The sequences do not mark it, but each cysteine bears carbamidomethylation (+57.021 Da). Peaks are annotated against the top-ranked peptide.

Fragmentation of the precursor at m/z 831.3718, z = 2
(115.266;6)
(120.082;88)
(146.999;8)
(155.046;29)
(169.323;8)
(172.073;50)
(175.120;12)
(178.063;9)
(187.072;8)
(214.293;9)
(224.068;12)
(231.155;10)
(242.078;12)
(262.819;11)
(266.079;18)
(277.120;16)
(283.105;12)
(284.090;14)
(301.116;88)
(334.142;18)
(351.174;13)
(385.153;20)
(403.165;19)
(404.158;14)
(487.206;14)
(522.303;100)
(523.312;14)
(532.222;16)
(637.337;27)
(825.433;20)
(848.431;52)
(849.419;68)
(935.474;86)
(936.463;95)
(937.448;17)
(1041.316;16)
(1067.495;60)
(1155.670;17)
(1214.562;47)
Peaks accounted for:
  120.082 imm F
  155.046 b2-NH3
  172.073 b2
  175.120 y1
  187.072 internal GE
  277.120 internal EF
  283.105 b3-H2O
  284.090 b3-NH3
  301.116 b3
  334.142 internal GEF
  522.303 y4
  637.337 y5
  849.419 y7
  936.463 y8
  1067.495 y9
  1214.562 y10
Proposed peptide: NGEFFMSPN[Deamidated]DFVTR (very high, 99%)
Modified residues: deamidation on N9 | Monoisotopic mass: 1660.7192 Da | Precursor error: +5.9 ppm | Intensity explained: 64% | Species: Homo sapiens | Observed mass: 1660.729 Da

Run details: Organism of origin: Homo sapiens. Proteolysis: trypsin. Precursor fragmentation: HCD.